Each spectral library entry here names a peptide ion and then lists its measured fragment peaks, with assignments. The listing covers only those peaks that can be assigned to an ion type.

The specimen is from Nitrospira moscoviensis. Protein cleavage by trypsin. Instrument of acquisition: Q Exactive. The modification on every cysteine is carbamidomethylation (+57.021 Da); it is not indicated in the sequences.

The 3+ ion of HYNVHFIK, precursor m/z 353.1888
74.060 2 y_1++
84.081 34 immonium K-NH3
86.097 46 immonium L/I
110.071 100 immonium H
120.080 28 immonium F
129.102 24 y_1-H2O
130.086 18 y_1-NH3
136.075 11 immonium Y
147.112 21 y_1
233.163 9 int(FI-CO)
257.138 2 int(HF-CO)
260.195 5 y_2
261.159 2 int(FI)
272.664 2 y_4++
273.133 5 a_2
278.112 2 int(YN)
285.133 7 int(HF)
301.128 8 b_2
326.151 14 b_5++
397.159 15 b_3-H2O
399.687 3 b_6++
407.262 4 y_3
415.170 5 b_3
486.243 5 a_4
514.238 13 b_4
623.297 2 a_5
651.295 5 b_5
P(correct): 99%

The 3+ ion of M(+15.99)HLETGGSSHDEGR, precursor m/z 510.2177
110.071 100 immonium H
175.118 16 y_1
221.103 63 b_2-CH4SO
232.140 35 y_2
285.100 29 b_2
307.136 27 y_5++
350.652 16 y_6++
361.181 41 y_3
422.684 14 y_8++
451.186 18 y_9++
476.205 41 y_4
501.712 39 y_10++
901.362 24 y_9
P(correct): 99%

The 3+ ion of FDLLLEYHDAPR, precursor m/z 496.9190
110.071 12 immonium H
120.080 100 immonium F
136.075 10 immonium Y
175.117 18 y_1
199.180 26 int(LL-CO)
201.123 16 int(DL-CO)
227.175 19 int(LL)
229.117 12 int(DL)
263.102 15 b_2
298.149 9 y_5++
343.207 23 y_3
379.681 14 y_6++
458.233 18 y_4
595.290 11 y_5
758.354 18 y_6
P(correct): 99%